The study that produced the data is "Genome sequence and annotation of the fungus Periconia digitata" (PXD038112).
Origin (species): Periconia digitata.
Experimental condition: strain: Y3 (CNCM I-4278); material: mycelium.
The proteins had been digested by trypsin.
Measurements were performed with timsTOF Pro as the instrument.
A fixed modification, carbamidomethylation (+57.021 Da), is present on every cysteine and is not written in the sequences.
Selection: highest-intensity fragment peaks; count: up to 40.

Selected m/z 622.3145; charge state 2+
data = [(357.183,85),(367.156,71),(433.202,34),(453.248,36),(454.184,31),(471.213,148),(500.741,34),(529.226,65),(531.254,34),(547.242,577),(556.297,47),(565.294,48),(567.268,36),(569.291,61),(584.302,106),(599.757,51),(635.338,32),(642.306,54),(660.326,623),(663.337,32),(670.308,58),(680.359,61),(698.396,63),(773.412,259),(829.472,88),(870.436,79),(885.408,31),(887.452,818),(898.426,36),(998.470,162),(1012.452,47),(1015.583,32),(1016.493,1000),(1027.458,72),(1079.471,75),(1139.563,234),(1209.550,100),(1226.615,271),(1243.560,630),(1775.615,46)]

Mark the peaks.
{"y3 +EER": 433.202, "y4 +N": 547.242, "y5 +L": 660.326, "y6 +L": 773.412, "y7 +N": 887.452, "y8 +E": 1016.493, "y9 2+ +L": 565.294, "b4": 471.213, "b5 +L": 584.302, "y4-H2O": 529.226, "y7-NH3": 870.436, "b4-NH3": 454.184, "b5-NH3": 567.268, "b6-NH3": 680.359}

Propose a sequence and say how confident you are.
  NLENLLNEER (prob. 99%)

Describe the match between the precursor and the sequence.
The computed m/z is 622.3175; the error is therefore -4.8 ppm.

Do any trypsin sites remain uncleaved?
Missed cleavages: none.